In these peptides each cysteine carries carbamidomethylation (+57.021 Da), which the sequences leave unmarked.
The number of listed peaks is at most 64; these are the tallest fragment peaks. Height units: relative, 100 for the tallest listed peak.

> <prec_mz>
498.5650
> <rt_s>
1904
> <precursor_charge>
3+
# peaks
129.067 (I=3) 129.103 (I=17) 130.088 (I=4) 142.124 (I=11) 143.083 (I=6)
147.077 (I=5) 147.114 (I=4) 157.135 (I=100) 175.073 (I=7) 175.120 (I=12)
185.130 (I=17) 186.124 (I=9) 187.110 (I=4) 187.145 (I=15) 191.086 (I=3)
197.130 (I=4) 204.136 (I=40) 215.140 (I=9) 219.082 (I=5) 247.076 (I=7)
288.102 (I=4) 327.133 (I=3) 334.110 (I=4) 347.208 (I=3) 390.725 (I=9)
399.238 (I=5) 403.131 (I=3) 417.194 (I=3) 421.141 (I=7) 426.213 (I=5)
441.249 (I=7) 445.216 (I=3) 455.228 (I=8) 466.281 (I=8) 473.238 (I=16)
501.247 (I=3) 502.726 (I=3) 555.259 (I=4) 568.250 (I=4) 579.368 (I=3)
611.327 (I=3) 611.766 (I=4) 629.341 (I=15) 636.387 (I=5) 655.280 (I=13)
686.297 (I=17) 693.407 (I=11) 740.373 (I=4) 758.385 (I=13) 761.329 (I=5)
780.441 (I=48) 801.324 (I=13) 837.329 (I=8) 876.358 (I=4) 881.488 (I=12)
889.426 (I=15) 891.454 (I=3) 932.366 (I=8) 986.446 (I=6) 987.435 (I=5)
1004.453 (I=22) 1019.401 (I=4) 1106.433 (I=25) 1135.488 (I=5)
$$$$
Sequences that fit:
#1 AISSMDMERPGDGK - confident
Chemical formula: C59H100N18O23S2; Monoisotopic mass: 1492.6650 Da; Share of listed intensity explained: 58%; Bonds covered: 10 of 13; From protein: Frizzled-10 (FZD10, Q9ULW2); Residues the ladder does not order: A1-I2, P10-D12
Annotated peaks:
129.103,y1-H2O
130.088,y1-NH3
147.077,int SS-CO
147.114,y1
157.135,a2
175.073,int SS
185.130,b2
186.124,y2-H2O
187.110,y2-NH3
191.086,int SM-CO
204.136,y2
219.082,int SM
247.076,int MD
327.133,int PGDG
334.110,int SMD
417.194,int MER
421.141,int SSMD
426.213,int RPGD
445.216,y8++
455.228,y5-H2O
473.238,y5
502.726,y9++
568.250,y10++
611.327,y6-H2O
611.766,y11++
629.341,y6
655.280,y12++
740.373,y7-H2O
758.385,y7
889.426,y8
986.446,y9-H2O
987.435,y9-NH3
1004.453,y9
1135.488,y10

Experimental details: Sample from Homo sapiens. Precursors were fragmented using HCD.